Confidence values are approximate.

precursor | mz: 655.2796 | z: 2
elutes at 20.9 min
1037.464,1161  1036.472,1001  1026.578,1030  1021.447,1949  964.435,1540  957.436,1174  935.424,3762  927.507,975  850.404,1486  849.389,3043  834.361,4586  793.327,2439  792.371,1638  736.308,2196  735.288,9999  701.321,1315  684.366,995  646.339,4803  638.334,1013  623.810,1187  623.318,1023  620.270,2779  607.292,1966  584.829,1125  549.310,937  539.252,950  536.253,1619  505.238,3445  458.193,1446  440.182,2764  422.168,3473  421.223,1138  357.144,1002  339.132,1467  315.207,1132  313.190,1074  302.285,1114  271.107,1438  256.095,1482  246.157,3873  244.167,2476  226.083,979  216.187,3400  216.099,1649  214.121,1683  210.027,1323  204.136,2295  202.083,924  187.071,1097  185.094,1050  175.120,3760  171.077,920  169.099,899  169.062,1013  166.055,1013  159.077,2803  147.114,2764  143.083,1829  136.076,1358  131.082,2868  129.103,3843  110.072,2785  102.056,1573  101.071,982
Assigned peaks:
m/z 102.056: a1
m/z 159.077: a2
m/z 169.062: b2-H2O
m/z 175.120: y1
m/z 187.071: b2
m/z 246.157: y2
m/z 256.095: b3-H2O
m/z 357.144: b4-H2O
m/z 458.193: b5-H2O
m/z 505.238: y5
m/z 620.270: y6
m/z 735.288: y7
m/z 834.361: y8
m/z 935.424: y9
m/z 1036.472: y10
Best candidate: EGSTTVDDGSDAR
Probability: 0.99
Theoretical neutral mass: 1308.5430 Da
Precursor error: +1.3 ppm
Bonds covered: 9 of 12
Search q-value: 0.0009
Source protein: indole-3-glycerol-phosphate synthase (IGPS, D8LBG8)
Taxon: Ectocarpus siliculosus
Observed mass: 1308.545 Da
Order not fixed by the main ion series: E1-G2, G9-D11

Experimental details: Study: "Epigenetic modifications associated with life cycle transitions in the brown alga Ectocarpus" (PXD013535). Biological source: Ectocarpus siliculosus. Conditions of this sample: strain: Ec32; material: histones from isolated nuclei; extract: acid-extracted histones, SDS-PAGE gel band, protease digest. Protease for the digest: trypsin. Spectra were recorded on Q Exactive HF-X using HCD fragmentation.